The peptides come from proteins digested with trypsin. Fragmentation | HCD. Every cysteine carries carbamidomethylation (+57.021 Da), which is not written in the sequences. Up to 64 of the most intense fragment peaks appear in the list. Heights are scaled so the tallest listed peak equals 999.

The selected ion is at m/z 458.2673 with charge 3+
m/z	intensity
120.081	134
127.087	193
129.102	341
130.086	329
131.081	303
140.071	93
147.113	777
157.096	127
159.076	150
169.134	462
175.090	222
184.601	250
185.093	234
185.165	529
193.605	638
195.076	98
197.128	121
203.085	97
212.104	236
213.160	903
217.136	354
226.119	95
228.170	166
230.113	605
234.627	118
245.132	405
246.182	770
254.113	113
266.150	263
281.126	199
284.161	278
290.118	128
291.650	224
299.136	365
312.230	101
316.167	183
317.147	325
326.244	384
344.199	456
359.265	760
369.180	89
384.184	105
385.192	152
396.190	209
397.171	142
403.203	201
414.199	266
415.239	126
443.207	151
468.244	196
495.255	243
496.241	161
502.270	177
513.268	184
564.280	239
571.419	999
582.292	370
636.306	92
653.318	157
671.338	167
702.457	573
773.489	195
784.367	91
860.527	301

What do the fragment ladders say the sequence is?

The precursor at m/z 458.2673 with charge 3+ has a neutral mass of 1371.780 Da.

y ladder, starting at 19.018 for water plus a proton, read from the C-terminus:
y1 147.113: +128.095 = K
y2 246.182: +99.069 = V
y3 359.265: +113.083 = L/I
y5 571.419: +212.154 = a gap (could be L/I + V, in either order)
y6 702.457: +131.038 = M
y7 773.489: +71.032 = A
y8 860.527: +87.038 = S
Remainder from the last y ion to MH+: 512.26 = a stretch of undetermined residues

With a proton (1.007) as the starting point, the b ladder from the N-terminus reads:
b2 230.113: +229.106 = a gap (could be Q + T, in either order)
b3 317.147: +87.034 = S
b4 414.199: +97.052 = P
b5 513.268: +99.069 = V
b7 671.338: +158.070 = a gap (could be A + S, or G + T, in either order)

What the steps support is (229.106 Da)SPVSAM(212.154 Da)LVK; they leave the rest open. L = Leu or Ile.

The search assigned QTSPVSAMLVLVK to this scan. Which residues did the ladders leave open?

QT weighs 229.106, for the gap of 229.106.
LV weighs 212.152, for the gap of 212.154.
Whole peptide: calculated 1371.780 Da, measured 1371.780.

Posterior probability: 0.99
Peak annotations:
| m/z | ion |
|---|---|
| 129.102 | y1-18 |
| 130.086 | y1-17 |
| 131.081 | int. SA-28 |
| 147.113 | y1 |
| 157.096 | int. SP-28 |
| 159.076 | int. SA |
| 169.134 | int. PV-28 |
| 175.090 | int. AM-28 |
| 185.093 | int. SP |
| 185.165 | int. LV-28 |
| 197.128 | int. PV |
| 203.085 | int. AM |
| 212.104 | b2-18 |
| 213.160 | int. LV |
| 217.136 | int. ML-28 |
| 228.170 | y2-18 |
| 230.113 | b2 |
| 245.132 | int. ML |
| 246.182 | y2 |
| 266.150 | int. SPV-18 |
| 284.161 | int. SPV |
| 290.118 | int. SAM |
| 299.136 | b3-18 |
| 312.230 | int. VLV |
| 316.167 | int. AML |
| 317.147 | b3 |
| 326.244 | int. LVL |
| 344.199 | int. MLV |
| 359.265 | y3 |
| 396.190 | b4-18 |
| 397.171 | b4-17 |
| 403.203 | int. SAML |
| 414.199 | b4 |
| 415.239 | int. AMLV |
| 495.255 | b5-18 |
| 496.241 | b5-17 |
| 513.268 | b5 |
| 571.419 | y5 |
| 582.292 | b6-18 |
| 653.318 | b7-18 |
| 671.338 | b7 |
| 702.457 | y6 |
| 773.489 | y7 |
| 784.367 | b8-18 |
| 860.527 | y8 |